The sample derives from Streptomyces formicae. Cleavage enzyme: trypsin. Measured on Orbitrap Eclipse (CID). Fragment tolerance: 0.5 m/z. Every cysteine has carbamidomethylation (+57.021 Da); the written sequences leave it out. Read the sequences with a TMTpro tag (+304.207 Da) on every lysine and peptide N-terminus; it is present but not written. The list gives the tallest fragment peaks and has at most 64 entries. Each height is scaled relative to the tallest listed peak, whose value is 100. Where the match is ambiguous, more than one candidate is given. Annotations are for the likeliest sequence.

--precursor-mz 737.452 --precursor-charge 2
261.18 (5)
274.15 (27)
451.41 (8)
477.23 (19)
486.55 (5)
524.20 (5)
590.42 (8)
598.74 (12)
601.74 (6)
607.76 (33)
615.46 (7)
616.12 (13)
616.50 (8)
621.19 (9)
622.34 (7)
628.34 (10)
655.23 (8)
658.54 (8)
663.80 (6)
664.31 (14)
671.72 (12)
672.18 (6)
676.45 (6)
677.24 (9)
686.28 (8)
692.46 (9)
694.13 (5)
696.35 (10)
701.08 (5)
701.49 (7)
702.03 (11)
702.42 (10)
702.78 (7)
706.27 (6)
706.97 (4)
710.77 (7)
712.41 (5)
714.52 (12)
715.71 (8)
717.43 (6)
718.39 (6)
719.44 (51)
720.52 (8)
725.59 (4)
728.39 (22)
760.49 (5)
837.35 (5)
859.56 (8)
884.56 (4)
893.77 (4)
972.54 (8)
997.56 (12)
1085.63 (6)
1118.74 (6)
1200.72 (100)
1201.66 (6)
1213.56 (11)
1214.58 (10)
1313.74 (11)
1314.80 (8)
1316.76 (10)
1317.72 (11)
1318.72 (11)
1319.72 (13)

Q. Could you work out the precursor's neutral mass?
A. In daltons, 1472.889, from (m/z − 1.00728) × 2.

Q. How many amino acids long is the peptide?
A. Its length is 11 residues.

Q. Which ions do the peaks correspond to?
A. b9 1200.72; y2 274.15; prec-H2O++ 728.39; b2 477.23; y6 714.52; y9 997.56; y6-H2O 696.35; b6 859.56; b3 590.42; b7 972.54; y5 615.46; b9 13C 1201.66; b8 1085.63; b5 760.49; y8 884.56

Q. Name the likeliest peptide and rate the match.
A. GDIGLVLLDVR (confident, 99%)

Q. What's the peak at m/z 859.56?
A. The peak at m/z 859.56 is the ion b6, which here means the first 6 residues (GDIGLV), charge 1+.

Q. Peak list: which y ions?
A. y2, y5, y6, y8 and y9.

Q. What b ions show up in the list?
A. b2, b3, b5, b6, b7, b8 and b9.